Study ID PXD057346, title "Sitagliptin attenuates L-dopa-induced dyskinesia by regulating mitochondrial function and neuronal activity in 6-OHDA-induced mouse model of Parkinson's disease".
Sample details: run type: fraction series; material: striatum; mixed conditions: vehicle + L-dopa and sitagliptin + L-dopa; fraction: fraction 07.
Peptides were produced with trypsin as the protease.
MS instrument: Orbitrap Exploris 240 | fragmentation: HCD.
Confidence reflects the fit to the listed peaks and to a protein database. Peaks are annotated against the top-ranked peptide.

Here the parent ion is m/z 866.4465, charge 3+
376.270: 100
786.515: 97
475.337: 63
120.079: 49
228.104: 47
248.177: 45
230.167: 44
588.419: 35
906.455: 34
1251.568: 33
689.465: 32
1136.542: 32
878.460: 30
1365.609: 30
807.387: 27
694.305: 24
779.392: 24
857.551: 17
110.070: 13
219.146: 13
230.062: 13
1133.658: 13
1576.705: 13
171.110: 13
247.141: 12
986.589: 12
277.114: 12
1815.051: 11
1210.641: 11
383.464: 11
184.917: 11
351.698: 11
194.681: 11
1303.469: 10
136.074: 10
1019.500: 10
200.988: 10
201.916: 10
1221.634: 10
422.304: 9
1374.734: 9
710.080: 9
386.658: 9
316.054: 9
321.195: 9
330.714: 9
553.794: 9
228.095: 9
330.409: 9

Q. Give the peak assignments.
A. 376.270 (y1 +K[TMT6plex]), 475.337 (y2 +V), 588.419 (y3 +L), 689.465 (y4 +T), 786.515 (y5 +P), 857.551 (y6 +A), 986.589 (y7 +E), 1133.658 (y8 +F), 694.305 (b5), 807.387 (b6 +L), 906.455 (b7 +V), 1136.542 (b9 +TE), 1251.568 (b10 +D), 1365.609 (b11 +N), 779.392 (a6), 878.460 (a7), 219.146 (internal-FV-CO), 247.141 (internal-FV), 277.114 (internal-FE), 120.079 (immonium F), 230.167 (tag ion)

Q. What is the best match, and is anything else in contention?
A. RFVC[Carbamidomethyl]MLVTEDNVFEAPTLVK[TMT6plex], 99%

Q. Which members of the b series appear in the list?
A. b5, b6, b7, b9, b10 and b11.

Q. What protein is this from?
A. CD166 antigen (Alcam, Q61490), residues 110 to 129.

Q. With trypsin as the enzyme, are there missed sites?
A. It contains 1, located after R1.